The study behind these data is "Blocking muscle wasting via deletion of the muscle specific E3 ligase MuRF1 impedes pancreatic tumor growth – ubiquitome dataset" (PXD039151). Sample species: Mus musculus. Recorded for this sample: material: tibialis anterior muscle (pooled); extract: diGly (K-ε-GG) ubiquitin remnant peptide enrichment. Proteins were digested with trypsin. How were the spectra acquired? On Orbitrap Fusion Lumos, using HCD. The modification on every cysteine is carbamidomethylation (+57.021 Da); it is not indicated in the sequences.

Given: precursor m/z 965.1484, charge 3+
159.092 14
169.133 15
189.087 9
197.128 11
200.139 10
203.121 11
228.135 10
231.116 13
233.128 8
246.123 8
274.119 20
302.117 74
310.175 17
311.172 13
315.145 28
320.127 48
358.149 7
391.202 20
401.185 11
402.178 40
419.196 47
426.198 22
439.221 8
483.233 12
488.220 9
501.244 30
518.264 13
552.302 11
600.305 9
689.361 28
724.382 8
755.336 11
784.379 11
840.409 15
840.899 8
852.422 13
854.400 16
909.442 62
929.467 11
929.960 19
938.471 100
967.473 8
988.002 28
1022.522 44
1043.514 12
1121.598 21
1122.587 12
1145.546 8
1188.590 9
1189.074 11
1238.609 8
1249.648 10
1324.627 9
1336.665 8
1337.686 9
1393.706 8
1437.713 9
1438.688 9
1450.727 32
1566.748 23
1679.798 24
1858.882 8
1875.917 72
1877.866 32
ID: STMVVSWQVPVNDGGSQVIGYHLEYK, probability 0.99
PTMs: none; Monoisotopic mass: 2892.4116 Da; Share of listed intensity explained: 81%; Cleavages seen: 18 of 25; Source protein: Titin (Ttn, A2ASS6); Protein positions: 27390-27415; Protein's organism: Mus musculus; Residues the ladder does not order: S1-T2, S6-Q8, P10-V11, N12-D13, G15-S16, Y25-K26
Interpreted peaks:
* 938.471 = y17(2+)
* 302.117 = b3-H2O
* 1875.917 = y17
* 909.442 = y7
* 320.127 = b3
* 419.196 = b4
* 1022.522 = y8
* 402.178 = internal SWQ
* 1450.727 = y13
* 501.244 = internal VSWQ
* 315.145 = internal WQ
* 689.361 = y5
* 988.002 = y18(2+)
* 1679.798 = y15
* 426.198 = internal PVND
* 1121.598 = y9
* 391.202 = a4
* 274.119 = internal SW
* 929.960 = y17-NH3(2+)
* 310.175 = y2
* 840.409 = y15(2+)
* 169.133 = internal VP-CO
* 159.092 = immonium W
* 518.264 = b5
* 231.116 = internal MV
* 311.172 = internal PVN
* 852.422 = y6
* 1043.514 = y19-NH3(2+)
* 401.185 = b4-H2O
* 929.467 = y17-H2O(2+)
* 203.121 = internal MV-CO
* 552.302 = y4
* 197.128 = internal VP
* 1249.648 = y10
* 200.139 = internal QV-CO
* 228.135 = internal QV
* 189.087 = b2
* 1188.590 = y21(2+)
* 1393.706 = y12
* 1858.882 = y17-NH3
* 246.123 = internal SW-CO
* 439.221 = y3
* 358.149 = internal GYH